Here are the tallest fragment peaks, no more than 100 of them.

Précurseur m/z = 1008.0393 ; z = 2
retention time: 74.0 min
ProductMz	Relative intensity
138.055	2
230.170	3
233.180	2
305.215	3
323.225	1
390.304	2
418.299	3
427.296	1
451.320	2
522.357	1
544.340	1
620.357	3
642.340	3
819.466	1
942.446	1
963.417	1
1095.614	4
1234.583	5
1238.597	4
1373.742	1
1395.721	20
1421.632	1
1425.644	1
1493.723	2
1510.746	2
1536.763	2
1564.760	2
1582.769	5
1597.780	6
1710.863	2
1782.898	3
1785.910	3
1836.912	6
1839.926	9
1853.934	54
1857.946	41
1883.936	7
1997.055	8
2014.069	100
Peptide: (tmtpro)-LSDGNEYLFQAK(tmtpro) + a sodium ion in place of a proton (+21.982 Da) (site open) 40%
Fragment assignments:
| m/z | ion |
|---|---|
| 451.320 | y1 |
| 522.357 | y2 |
| 1395.721 | y9 |
| 1510.746 | y10 |
| 1597.780 | y11 |
| 418.299 | b1 |
| 620.357 | b3 |
| 942.446 | b6 |
| 1493.723 | b10 |
| 1564.760 | b11 |
| 390.304 | a1 |
| 1536.763 | a11 |
| 305.215 | cleaved tag |

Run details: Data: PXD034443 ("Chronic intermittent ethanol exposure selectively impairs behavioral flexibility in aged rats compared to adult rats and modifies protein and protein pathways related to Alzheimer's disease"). Sample source (organism): Rattus norvegicus. The sample: material: hippocampus; time: aged (70 weeks old at start); tmt mix: ethanol gavage and water gavage rats; fraction: 4. The protease used was trypsin. Spectra from Q Exactive HF.